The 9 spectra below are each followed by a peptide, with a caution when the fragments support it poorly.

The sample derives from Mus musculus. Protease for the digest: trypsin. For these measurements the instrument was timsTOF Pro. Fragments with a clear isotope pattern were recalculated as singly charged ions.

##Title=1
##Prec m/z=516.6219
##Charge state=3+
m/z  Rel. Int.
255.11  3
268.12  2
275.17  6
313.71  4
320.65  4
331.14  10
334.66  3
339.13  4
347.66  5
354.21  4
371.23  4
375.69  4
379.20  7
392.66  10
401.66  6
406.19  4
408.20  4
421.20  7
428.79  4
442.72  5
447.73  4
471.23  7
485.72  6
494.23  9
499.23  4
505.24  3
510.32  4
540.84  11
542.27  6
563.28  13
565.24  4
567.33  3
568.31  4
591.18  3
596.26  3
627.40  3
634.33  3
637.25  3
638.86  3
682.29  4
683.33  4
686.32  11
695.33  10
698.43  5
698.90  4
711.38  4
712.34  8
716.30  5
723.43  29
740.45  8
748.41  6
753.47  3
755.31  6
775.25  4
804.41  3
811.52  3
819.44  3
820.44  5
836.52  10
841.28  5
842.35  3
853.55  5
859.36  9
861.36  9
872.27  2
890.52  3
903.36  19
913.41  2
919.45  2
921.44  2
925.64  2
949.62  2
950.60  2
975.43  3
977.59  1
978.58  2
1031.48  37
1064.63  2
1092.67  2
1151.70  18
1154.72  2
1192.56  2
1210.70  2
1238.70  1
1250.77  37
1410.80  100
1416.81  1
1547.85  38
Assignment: HC(cam)VANLLGGVRPVR [99%]
Mass error: -4.9 ppm
Intensity explained: 43%
Protein's organism: Mus musculus
Neutral mass: 1546.844 Da
Assigned peaks: y(13) 1410.80 | precursor 1547.85 | y(12) 1250.77 | y(7)-NH3 723.43 | y(11) 1151.70 | y(10)^2 540.84 | b(6) 695.33 | y(8)-NH3 836.52 | y(7) 740.45 | y(8) 853.55 | y(4)-NH3 510.32 | y(3)-NH3 354.21 | y(5)^2 313.71

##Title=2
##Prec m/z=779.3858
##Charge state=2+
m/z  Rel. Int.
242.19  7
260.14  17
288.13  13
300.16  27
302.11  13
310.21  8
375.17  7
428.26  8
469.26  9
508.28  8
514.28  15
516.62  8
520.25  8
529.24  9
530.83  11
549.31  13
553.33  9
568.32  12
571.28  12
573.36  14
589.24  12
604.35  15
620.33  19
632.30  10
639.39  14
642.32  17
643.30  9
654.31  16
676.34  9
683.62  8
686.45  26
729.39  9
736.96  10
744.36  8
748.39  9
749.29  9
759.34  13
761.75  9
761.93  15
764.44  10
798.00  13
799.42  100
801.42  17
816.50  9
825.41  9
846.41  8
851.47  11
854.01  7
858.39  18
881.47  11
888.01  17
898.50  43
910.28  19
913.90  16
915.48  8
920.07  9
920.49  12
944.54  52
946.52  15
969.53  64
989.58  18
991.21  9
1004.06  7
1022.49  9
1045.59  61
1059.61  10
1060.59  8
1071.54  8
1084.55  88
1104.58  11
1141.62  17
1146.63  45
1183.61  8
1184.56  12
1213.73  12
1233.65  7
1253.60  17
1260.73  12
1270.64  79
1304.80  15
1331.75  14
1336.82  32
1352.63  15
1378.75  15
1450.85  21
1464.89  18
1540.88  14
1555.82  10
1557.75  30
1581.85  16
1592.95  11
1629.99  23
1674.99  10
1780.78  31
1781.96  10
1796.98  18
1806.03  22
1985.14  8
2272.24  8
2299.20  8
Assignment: TWWDAVC(cam)TLIHR [99%]
Mass error: +0.8 ppm
Intensity explained: 30%
Protein's organism: Mus musculus
Neutral mass: 1556.757 Da
Assigned peaks: y(6) 799.42 | y(9) 1084.55 | y(10) 1270.64 | y(8) 969.53 | y(7) 898.50 | precursor 1557.75 | y(10)-NH3 1253.60 | a(2) 260.14 | y(5) 639.39 | b(6) 759.34 | b(2) 288.13 | b(4) 589.24 | y(7)-NH3 881.47 | internal-C(cam)TL 375.17

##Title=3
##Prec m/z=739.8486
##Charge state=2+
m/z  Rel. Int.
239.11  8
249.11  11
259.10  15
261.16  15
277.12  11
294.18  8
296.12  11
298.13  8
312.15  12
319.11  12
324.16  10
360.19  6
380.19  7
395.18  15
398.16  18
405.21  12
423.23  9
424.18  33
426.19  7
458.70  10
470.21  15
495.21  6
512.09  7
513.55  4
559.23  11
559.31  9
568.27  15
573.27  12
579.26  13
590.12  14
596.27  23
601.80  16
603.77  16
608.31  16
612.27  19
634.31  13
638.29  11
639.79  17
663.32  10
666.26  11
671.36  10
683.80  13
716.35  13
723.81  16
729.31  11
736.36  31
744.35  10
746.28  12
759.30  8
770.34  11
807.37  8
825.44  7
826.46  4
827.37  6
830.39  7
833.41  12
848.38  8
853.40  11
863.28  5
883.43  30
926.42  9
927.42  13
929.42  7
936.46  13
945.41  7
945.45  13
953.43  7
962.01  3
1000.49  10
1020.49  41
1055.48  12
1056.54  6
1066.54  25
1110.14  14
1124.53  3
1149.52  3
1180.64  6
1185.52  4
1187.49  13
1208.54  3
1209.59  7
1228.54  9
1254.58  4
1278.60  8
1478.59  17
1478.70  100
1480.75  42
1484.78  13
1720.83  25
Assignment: LSEEHFQGQEFK [99%]
Mass error: -0.8 ppm
Intensity explained: 28%
Protein's organism: Mus musculus
Neutral mass: 1477.683 Da
Assigned peaks: precursor 1478.70 | y(8) 1020.49 | y(6) 736.36 | y(7) 883.43 | b(5) 596.27 | y(10)^2 639.79 | y(5) 608.31 | a(5) 568.27 | b(3)-H2O 312.15 | y(3)-H2O 405.21 | y(3) 423.23 | y(2) 294.18 | y(10) 1278.60 | b(10) 1185.52 | y(9) 1149.52

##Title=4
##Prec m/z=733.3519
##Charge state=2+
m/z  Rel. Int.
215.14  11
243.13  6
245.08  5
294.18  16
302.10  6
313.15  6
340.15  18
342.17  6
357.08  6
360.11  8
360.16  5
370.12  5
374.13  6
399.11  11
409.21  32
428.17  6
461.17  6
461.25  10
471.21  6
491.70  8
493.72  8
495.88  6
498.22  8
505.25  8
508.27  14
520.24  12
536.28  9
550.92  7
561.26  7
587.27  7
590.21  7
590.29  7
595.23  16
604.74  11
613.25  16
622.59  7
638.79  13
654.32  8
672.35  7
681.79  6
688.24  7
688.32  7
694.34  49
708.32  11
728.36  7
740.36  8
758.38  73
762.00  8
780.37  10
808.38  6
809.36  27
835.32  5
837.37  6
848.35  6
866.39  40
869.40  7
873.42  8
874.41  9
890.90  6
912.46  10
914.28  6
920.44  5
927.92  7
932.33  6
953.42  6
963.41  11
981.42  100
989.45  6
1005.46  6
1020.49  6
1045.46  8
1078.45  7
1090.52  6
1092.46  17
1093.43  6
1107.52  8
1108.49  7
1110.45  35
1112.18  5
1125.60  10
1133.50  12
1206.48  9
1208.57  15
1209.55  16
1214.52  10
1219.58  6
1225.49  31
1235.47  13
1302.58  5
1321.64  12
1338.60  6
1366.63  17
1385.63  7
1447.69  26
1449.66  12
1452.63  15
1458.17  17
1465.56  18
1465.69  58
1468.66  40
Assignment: EKTSFDPAEWGAK [90%]
Mass error: +0.5 ppm
Intensity explained: 13%
Protein's organism: Mus musculus
Neutral mass: 1464.689 Da
Assigned peaks: y(7) 758.38 | y(11) 1208.57 | b(6) 708.32 | y(4) 461.25 | y(7)-H2O 740.36 | y(8) 873.42 | y(10) 1107.52 | b(10)-H2O^2 587.27 | y(5) 590.29 | y(9) 1020.49 | b(9) 1005.46 | b(3)-NH3 342.17 | b(12)-NH3 1302.58

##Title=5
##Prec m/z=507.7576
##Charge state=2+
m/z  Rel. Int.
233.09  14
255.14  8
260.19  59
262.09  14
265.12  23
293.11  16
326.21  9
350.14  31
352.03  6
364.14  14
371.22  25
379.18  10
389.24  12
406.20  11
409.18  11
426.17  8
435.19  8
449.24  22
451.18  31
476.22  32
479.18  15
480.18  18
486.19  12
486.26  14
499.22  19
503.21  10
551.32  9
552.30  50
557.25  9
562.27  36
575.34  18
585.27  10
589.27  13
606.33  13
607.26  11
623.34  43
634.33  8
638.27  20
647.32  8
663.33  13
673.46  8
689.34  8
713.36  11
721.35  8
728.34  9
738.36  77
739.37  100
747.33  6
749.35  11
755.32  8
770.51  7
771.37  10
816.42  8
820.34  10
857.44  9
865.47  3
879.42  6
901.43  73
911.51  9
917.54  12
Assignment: LYDAYELK [95%]
Mass error: -6.2 ppm
Intensity explained: 31%
Protein's organism: Mus musculus
Neutral mass: 1013.501 Da
Assigned peaks: y(6) 738.36 | y(7) 901.43 | y(2) 260.19 | y(4) 552.30 | y(5) 623.34 | y(3)-H2O 371.22 | y(3) 389.24 | b(6) 755.32

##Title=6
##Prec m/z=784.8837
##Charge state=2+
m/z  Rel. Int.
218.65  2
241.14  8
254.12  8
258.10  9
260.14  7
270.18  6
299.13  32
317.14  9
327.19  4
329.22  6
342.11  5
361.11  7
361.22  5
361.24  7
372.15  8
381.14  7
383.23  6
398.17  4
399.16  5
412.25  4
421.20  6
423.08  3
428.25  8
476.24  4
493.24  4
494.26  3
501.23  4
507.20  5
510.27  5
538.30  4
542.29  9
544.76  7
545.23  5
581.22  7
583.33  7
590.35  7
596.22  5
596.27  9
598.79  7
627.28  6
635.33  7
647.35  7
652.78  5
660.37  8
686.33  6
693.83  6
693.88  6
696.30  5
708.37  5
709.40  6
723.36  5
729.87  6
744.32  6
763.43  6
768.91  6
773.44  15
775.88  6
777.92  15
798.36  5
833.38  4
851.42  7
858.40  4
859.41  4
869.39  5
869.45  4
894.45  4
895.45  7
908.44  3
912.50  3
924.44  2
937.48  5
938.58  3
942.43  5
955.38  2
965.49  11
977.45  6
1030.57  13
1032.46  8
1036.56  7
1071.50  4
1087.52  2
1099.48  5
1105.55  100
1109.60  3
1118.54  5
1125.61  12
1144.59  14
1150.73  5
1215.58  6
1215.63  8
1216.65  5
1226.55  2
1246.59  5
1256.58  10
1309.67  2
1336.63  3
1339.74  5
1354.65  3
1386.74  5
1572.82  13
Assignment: unassigned
Neutral mass: 1567.753 Da

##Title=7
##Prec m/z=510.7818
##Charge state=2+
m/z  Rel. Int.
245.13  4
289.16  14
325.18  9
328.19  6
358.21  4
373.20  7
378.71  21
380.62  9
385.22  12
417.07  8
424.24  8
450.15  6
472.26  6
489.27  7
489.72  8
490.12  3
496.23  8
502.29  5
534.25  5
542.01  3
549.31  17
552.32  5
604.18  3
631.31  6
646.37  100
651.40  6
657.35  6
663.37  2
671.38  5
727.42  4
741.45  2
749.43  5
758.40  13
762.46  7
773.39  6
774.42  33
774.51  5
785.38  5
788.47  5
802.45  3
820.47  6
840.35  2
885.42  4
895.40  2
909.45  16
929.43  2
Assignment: FVQPFLNR [65%]
Neutral mass: 1019.549 Da
Assigned peaks: y(5) 646.37 | y(6) 774.42 | y(4) 549.31 | y(2) 289.16 | y(3)-NH3 385.22 | b(4) 472.26 | internal-PF 245.13 | internal-PFL 358.21

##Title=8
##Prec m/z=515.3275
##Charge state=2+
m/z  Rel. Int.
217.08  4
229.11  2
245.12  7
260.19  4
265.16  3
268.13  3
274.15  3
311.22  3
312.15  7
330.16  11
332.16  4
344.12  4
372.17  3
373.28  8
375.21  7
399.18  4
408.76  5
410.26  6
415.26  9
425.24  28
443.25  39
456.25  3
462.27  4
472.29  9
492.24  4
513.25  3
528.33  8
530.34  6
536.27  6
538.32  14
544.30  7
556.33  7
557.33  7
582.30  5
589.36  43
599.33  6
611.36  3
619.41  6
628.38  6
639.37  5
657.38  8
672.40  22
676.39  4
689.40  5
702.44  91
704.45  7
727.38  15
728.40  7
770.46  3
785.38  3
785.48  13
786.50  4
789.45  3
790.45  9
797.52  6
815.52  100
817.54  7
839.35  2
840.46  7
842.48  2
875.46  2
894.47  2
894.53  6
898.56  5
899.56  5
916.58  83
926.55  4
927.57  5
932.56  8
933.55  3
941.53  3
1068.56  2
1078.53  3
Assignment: LTLLDTIIK [95%]
Mass error: -7.5 ppm
Intensity explained: 58%
Protein's organism: Mus musculus
Neutral mass: 1028.640 Da
Assigned peaks: y(7) 815.52 | y(6) 702.44 | y(8) 916.58 | y(5) 589.36 | internal-TLLD 443.25 | b(5)-H2O 538.32 | internal-LDT 330.16 | b(6) 657.38 | y(3) 373.28 | a(5) 528.33 | b(5) 556.33 | y(7)-H2O 797.52 | y(8)-H2O iso1 899.56 | y(8)-H2O 898.56 | b(6)-H2O 639.37 | y(2) 260.19 | b(7) 770.46

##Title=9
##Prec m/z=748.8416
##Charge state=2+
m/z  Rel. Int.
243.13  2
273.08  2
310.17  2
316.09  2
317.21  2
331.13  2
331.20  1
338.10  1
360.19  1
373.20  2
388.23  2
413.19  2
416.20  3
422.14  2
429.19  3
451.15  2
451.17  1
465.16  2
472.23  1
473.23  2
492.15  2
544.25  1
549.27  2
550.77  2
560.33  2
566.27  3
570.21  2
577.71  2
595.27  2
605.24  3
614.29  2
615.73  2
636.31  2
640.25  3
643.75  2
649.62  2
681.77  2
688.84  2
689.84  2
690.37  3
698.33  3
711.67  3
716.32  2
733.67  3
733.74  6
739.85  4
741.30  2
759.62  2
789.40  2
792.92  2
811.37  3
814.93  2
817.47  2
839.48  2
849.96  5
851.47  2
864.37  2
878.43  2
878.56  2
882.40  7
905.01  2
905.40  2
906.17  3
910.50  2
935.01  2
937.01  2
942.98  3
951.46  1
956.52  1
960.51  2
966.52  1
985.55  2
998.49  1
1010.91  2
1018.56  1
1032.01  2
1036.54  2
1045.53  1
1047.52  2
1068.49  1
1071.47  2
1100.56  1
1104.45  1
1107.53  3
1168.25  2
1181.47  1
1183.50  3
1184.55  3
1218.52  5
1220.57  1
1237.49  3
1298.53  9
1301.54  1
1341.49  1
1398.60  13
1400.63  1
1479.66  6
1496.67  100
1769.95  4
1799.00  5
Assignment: not identified
Neutral mass: 1495.669 Da